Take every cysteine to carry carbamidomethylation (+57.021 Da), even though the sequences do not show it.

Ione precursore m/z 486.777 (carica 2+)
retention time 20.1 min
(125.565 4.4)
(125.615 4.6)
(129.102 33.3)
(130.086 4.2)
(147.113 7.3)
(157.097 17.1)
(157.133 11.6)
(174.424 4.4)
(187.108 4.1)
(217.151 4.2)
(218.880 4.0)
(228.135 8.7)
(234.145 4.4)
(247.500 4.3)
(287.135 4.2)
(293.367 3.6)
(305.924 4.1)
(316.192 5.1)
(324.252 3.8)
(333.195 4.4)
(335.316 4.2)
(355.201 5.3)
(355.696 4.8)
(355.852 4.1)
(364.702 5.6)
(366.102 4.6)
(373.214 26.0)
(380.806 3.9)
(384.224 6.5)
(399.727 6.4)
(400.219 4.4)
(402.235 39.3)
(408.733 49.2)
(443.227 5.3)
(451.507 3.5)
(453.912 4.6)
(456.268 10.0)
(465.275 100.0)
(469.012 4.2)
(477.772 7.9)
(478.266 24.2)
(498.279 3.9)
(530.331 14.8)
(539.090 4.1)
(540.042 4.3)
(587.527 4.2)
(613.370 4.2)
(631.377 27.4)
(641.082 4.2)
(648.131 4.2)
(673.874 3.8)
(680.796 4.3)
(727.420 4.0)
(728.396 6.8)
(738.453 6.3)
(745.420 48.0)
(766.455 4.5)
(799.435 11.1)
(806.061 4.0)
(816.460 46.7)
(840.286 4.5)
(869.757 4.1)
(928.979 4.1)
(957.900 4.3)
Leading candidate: (+43.01)-LANTKPASK
Confidence: probable, 85%
Other candidates: none of these (outside chance, 15%)
Intensity explained: 60%
From protein: DNA translocase FtsK (ftsK, A0A916NYK7)
Residues: 242-250
Taxon: Dehalococcoides mccartyi
Peak labels: 147.113 y1 +K, 234.145 y2 +S, 402.235 y4 +PA, 530.331 y5 +K, 631.377 y6 +T, 316.192 y6++, 745.420 y7 +N, 373.214 y7++, 816.460 y8 +A, 408.733 y8++, 157.097 b1 +(+43.01)-L, 228.135 b2 +A, 443.227 b4 +NT, 130.086 y1-NH3, 384.224 y4-H2O, 613.370 y6-H2O, 728.396 y7-NH3, 364.702 y7-NH3++, 799.435 y8-NH3, 399.727 y8-H2O++, 400.219 y8-NH3++, 129.102 a1, 477.772 precursor-H2O++, 478.266 precursor-NH3++, 287.135 ANT internal

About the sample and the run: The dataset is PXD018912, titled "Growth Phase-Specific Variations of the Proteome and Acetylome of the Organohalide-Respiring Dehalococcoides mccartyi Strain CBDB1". The sample was obtained from Dehalococcoides mccartyi CBDB1. The study examines how the proteome and the lysine acetylome of the organohalide-respiring bacterium Dehalococcoides mccartyi strain CBDB1 change across growth phases when it grows on 1,2,3-trichlorobenzene. Triplicate cultures were harvested in exponential and stationary phase. A second experiment also covered the inoculum and a control culture without electron acceptor, alongside transcript quantification of reductive dehalogenase genes. Experimental condition: strain: CBDB1; material: cells; medium: carbonate-buffered synthetic medium with acetate, hydrogen and 1,2,3-trichlorobenzene. The protease here was trypsin.